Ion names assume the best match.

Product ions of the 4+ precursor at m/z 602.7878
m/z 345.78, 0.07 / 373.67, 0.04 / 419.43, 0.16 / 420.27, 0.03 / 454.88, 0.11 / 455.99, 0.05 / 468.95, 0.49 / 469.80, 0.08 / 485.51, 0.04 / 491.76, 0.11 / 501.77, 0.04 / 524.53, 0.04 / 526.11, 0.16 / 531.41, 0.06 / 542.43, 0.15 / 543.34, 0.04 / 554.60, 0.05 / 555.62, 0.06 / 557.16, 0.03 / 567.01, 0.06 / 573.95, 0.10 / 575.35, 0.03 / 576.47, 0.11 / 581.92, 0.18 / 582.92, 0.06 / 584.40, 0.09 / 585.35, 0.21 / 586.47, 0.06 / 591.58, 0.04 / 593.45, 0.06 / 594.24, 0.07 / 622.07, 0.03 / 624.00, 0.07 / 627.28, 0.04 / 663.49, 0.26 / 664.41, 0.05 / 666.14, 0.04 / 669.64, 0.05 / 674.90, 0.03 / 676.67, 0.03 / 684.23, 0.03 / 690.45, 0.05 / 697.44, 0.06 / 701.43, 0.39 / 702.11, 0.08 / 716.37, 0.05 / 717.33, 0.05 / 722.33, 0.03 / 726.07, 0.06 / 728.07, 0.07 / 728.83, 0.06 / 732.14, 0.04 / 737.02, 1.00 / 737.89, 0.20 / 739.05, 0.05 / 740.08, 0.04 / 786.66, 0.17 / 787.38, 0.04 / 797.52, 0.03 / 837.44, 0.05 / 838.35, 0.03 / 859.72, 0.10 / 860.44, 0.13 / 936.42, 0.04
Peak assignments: {"y9^2": 581.92, "y10^2 +Y": 663.49, "y11^2 +F": 737.02, "y11^3": 491.76, "y12^2 +V": 786.66, "y13^2 +F": 859.72, "b5": 690.45, "b6 +F": 837.44, "b6^2": 419.43, "b7 +V": 936.42, "b7^2": 468.95, "b8^2 +F": 542.43, "b6+i": 838.35}
Top candidate: YRPLC[+57.0215]FVFYTVDWSFDHR (very strong)
Share of listed intensity explained: 44%; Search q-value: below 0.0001; Order not fixed by the main ion series: Y1-C5, T10-R18

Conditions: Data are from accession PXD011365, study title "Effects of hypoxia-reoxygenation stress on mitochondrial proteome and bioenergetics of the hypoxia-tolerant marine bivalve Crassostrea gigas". Material from Magallana gigas was analysed. Sample conditions: material: gill mitochondria; extract: phosphoprotein-enriched mitochondrial proteins. Cleavage enzyme: trypsin. Expect fragment mass errors of up to 0.5 m/z.